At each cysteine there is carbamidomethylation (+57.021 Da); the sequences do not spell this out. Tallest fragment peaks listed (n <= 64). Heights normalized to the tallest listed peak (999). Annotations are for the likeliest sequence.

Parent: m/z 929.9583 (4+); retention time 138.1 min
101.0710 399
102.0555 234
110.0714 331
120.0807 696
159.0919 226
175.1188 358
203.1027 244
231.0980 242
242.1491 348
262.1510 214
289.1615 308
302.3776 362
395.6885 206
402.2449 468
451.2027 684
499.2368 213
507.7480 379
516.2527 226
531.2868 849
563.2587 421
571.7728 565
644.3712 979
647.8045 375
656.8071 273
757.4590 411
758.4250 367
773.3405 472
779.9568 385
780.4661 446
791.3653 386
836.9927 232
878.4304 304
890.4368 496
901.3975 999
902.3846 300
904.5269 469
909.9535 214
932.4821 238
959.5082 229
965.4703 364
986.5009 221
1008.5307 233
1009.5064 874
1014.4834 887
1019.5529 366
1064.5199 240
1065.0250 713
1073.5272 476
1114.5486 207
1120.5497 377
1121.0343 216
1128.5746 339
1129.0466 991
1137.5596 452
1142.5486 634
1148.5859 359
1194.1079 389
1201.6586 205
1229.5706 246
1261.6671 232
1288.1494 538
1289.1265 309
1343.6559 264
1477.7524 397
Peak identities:
- 175.12: y1
- 289.16: y2
- 402.24: y3
- 531.29: y4
- 644.37: y5
- 757.46: y6
- 904.53: y7
- 1019.55: y8
- 1148.59: y9
- 1261.67: y10
- 1477.75: y12
- 909.95: y15^2+
- 1009.51: y17^2+
- 1073.53: y18^2+
- 1137.56: y19^2+
- 1194.11: y20^2+
- 1288.15: y22^2+
- 231.10: b2
- 773.34: b6
- 901.40: b7
- 451.20: b7^2+
- 1014.48: b8
- 507.75: b8^2+
- 1142.55: b9
- 571.77: b9^2+
- 1229.57: b10
- 1120.55: b19^2+
- 965.47: y16-NH3^2+
- 1064.52: y18-H2O^2+
- 1065.03: y18-NH3^2+
- 1128.57: y19-H2O^2+
- 1129.05: y19-NH3^2+
- 1343.66: y23-NH3^2+
- 499.24: b8-NH3^2+
- 563.26: b9-NH3^2+
- 656.81: b11-H2O^2+
- 203.10: a2
- 986.50: a8
- 1114.55: a9
- 242.15: int. QL
- 101.07: Imm-Q
- 102.06: Imm-E
- 110.07: Imm-H
- 120.08: Imm-F
- 1121.03: b19^2+ iso1
Putative peptide: TEEREQQLQSTLQQAQGFHSEIEDFLLELNR (0.99)
Mods: none | Precursor mass error: -1.0 ppm | Backbone bonds with an ion: 22 of 30 | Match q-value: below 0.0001 | Protein: Microtubule-actin cross-linking factor 1, isoforms 6/7 (Macf1, Q69ZZ9) | Order not shown by the fragments: T1-E2, E3-Q6, A15-Q16, G17-H19, S20-E21

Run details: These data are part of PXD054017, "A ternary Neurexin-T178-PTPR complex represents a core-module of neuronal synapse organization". Organisms in this study: Mus musculus and Rattus norvegicus. Conditions of this sample: material: brain membrane fraction; treatment: none (input membranes); method: Q Exactive HF-X, HCD top25. Peptides were generated by digestion with trypsin. Frag. method: HCD.